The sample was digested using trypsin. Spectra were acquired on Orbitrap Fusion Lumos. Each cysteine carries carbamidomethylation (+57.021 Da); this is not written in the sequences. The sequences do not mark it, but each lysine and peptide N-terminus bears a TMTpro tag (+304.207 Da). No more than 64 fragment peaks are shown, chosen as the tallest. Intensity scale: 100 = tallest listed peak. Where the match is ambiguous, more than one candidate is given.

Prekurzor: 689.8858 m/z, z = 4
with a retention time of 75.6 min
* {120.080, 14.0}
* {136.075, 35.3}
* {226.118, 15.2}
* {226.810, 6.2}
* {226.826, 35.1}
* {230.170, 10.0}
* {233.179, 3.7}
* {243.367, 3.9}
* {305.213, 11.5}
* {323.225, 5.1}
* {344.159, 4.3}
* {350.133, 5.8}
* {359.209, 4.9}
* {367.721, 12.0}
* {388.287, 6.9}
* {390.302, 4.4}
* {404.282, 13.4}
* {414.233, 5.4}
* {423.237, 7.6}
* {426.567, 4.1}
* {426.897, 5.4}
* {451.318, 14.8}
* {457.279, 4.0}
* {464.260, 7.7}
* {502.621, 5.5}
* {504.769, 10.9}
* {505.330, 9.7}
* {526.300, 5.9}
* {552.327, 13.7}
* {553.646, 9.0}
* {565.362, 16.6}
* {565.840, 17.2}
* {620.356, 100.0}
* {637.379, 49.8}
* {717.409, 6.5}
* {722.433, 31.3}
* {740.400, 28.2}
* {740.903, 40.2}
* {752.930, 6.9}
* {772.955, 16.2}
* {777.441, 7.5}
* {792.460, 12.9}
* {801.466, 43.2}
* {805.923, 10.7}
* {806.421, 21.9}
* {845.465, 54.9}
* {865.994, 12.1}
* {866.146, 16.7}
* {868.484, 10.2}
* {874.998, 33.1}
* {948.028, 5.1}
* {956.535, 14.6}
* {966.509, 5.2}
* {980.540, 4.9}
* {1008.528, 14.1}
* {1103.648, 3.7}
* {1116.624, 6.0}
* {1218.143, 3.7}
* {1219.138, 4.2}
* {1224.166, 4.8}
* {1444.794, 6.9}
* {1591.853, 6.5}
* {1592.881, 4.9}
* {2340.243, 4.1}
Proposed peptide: VTDPQYFGTGLGIAVRPDNK
Probability: 0.99
Other candidates: -
Modifications: only the fixed ones | Monoisotopic mass: 2755.5154 Da | Error: -0.5 ppm | Explained intensity: 60% | Bonds covered: 14 of 19 | Measured neutral mass: 2755.514 Da
Peaks accounted for: imm. F = 120.080 | imm. Y = 136.075 | PQ internal = 226.118 | tag ion = 305.213 | b1 = 404.282 | y1 = 451.318 | b2 = 505.330 | y7 2+ = 552.327 | y2 = 565.362 | b3 = 620.356 | y9 2+ = 637.379 | b4 = 717.409 | y11 2+ = 722.433 | y12 2+ = 772.955 | y4 = 777.441 | y13-H2O 2+ = 792.460 | y13 2+ = 801.466 | b5 = 845.465 | y14-H2O 2+ = 865.994 | y14 2+ = 874.998 | y15 2+ = 956.535 | a6 = 980.540 | b6 = 1008.528 | y7 = 1103.648